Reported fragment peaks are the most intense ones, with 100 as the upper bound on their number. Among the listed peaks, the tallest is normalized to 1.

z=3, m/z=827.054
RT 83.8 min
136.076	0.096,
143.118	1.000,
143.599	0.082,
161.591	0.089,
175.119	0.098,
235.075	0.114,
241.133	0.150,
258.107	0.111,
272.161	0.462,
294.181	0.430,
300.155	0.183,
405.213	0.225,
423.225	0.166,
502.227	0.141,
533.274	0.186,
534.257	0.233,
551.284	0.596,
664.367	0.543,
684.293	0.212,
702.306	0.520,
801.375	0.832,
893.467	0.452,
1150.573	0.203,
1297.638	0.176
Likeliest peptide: [Carbamidomethyl]-IEGGSSNVFSM[Oxidation]FEQTQIQEFK, probability 65% / IE[Carbamidomethyl]GGSSNVFSM[Oxidation]FEQTQIQEFK, probability 5% / something unlisted, probability 30%
Precursor neutral mass: 2478.140 Da
Labelled peaks, assuming the first: 143.118 (a1); 235.075 (int. SM[Oxidation]); 258.107 (int. EQ); 272.161 (a2); 294.181 (y2); 300.155 (b2); 405.213 (y3-H2O); 423.225 (y3); 533.274 (y4-H2O); 534.257 (y4-NH3); 551.284 (y4); 664.367 (y5); 684.293 (b7-H2O); 702.306 (b7); 801.375 (b8); 893.467 (y7); 1150.573 (y9); 1297.638 (y10)

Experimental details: Taxonomy: Mus musculus. Experimental condition: material: soleus muscle fiber sarcoplasm, laser-microdissected; extract: tryptic digest. Protease: trypsin. Data acquired on Q Exactive.